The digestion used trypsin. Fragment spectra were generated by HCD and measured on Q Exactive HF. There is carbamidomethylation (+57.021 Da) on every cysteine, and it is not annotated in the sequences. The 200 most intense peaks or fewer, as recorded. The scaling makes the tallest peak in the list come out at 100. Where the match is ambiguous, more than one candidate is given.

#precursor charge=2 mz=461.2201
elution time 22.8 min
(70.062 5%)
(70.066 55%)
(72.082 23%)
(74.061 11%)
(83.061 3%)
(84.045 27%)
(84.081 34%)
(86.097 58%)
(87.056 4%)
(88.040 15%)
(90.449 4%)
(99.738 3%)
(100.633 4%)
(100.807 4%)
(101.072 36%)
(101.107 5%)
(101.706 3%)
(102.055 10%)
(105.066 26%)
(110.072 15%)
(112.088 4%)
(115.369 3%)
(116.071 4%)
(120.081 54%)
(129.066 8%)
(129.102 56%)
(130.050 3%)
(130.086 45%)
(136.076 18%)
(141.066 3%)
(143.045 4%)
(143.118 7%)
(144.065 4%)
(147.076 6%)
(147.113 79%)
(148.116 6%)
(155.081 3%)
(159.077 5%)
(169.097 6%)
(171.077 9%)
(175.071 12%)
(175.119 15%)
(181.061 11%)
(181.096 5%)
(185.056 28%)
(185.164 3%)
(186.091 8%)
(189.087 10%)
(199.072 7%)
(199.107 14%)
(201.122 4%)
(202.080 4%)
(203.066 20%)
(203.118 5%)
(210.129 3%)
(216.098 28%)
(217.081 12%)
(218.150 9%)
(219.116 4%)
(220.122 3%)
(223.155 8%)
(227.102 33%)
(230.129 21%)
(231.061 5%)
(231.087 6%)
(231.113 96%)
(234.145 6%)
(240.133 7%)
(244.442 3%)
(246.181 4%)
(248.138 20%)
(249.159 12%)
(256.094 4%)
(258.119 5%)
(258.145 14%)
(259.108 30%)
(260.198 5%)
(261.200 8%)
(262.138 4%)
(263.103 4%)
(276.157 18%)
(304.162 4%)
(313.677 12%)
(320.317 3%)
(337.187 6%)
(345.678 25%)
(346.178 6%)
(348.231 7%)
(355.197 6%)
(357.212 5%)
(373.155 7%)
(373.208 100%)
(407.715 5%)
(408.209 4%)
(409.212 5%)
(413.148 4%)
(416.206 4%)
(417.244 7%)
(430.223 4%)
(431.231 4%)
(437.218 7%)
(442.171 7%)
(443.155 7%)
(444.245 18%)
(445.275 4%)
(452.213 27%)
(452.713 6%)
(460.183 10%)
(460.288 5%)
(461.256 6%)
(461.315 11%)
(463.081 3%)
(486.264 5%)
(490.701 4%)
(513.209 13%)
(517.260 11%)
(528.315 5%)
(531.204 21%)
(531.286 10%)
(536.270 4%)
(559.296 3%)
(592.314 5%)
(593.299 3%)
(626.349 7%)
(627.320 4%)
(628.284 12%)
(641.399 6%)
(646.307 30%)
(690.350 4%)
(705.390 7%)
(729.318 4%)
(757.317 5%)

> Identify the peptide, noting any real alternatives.
QFDSAPEK - 99%

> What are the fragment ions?
y1+ = 147.113; y2+ = 276.157; y3+ = 373.208; y4+ = 444.245; y5+ = 531.286; y6+ = 646.307; y1-H2O+ = 129.102; y1-NH3+ = 130.086; y2-H2O+ = 258.145; y3-H2O+ = 355.197; b2-H2O+ = 258.119; b2-NH3+ = 259.108; b3-H2O+ = 373.155; b6-H2O+ = 628.284; b7-H2O+ = 757.317; a1+ = 101.072; a2+ = 248.138; prec-H2O++ = 452.213; imm(P) = 70.066; imm(E-H2O) = 84.045; imm(K-NH3) = 84.081; imm(D) = 88.040; imm(K) = 101.107; imm(E) = 102.055; imm(F) = 120.081; y1+ iso1 = 148.116; prec-H2O++ iso1 = 452.713